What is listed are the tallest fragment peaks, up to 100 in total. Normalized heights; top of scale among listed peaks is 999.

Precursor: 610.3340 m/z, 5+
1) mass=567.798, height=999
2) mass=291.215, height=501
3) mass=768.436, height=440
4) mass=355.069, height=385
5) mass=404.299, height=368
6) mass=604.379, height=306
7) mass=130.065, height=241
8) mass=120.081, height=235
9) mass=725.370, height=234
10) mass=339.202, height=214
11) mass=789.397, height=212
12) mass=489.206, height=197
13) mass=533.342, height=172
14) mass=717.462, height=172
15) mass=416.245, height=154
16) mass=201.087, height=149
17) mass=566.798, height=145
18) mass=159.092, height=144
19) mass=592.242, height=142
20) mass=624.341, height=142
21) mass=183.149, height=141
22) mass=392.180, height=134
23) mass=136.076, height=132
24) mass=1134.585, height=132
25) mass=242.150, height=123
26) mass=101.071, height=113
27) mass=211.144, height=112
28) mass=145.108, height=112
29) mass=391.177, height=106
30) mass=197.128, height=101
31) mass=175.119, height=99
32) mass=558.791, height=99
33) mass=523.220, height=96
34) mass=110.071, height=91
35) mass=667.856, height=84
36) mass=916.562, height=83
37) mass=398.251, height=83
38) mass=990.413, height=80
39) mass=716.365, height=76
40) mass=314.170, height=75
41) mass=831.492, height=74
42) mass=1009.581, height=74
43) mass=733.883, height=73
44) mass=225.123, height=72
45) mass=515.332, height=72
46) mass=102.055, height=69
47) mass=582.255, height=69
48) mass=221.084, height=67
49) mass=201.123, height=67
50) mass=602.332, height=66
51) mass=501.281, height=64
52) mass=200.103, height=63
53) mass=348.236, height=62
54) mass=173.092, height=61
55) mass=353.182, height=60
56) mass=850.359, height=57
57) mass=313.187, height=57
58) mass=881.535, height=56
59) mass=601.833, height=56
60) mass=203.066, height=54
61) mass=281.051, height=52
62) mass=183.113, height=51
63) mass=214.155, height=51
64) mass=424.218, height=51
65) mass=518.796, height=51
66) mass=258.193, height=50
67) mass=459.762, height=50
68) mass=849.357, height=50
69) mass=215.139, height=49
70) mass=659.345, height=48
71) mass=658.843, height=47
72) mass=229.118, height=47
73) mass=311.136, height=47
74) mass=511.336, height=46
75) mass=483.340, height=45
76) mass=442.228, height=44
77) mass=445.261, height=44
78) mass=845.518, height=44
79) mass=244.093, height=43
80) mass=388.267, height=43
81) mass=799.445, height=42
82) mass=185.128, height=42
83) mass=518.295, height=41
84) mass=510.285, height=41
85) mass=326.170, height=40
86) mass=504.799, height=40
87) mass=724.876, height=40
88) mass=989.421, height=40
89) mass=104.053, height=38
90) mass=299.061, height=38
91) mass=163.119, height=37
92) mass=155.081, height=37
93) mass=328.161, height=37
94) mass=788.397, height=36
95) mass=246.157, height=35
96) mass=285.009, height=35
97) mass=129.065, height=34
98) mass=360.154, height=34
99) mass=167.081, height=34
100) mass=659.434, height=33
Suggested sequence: (itraq4)-K(itraq4)LEGDSTDLSDQIAELQAQIAELK(itraq4) (firm, 99%)
Modifications: an iTRAQ 4-plex tag on the N-terminus, an iTRAQ 4-plex tag on K1 and an iTRAQ 4-plex tag on K24
Molecular formula: C123[13C]9H223N32[15N]3O46
Mass error: -2.1 ppm
Share of listed intensity explained: 43%
Bond coverage: 16 of 23
Protein match: Myosin-9 (Myh9, Q8VDD5)
Taxon: Mus musculus
Observed mass: 3046.634 Da
Residues the ladder does not order: K1-E3, G4-D5, I13-Q17
Fragment assignments: 567.798 b8^2+; 291.215 y1; 404.299 y2; 604.379 y4; 725.370 b11^2+; 789.397 b12^2+; 533.342 y3; 717.462 y5; 416.245 b5^2+; 624.341 b9^2+; 1134.585 b8; 101.071 Q immonium; 145.108 whole tag; 558.791 b8-H2O^2+; 667.856 b10^2+; 916.562 y7; 716.365 b11-H2O^2+; 314.170 internal IAE; 515.332 y3-H2O; 102.055 E immonium; 501.281 b7-H2O^2+; 313.187 internal QIA; 459.762 b6^2+; 659.345 b10-NH3^2+; 442.228 internal QIAE; 845.518 y6; 510.285 b7^2+; 328.161 internal QAQ; 659.434 b3

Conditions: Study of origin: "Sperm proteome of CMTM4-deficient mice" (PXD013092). The sample is from Mus musculus. Sample conditions: material: sperm; itraq mix: Cmtm4 knockout and wild type. Digest: trypsin. Recorded on Q Exactive.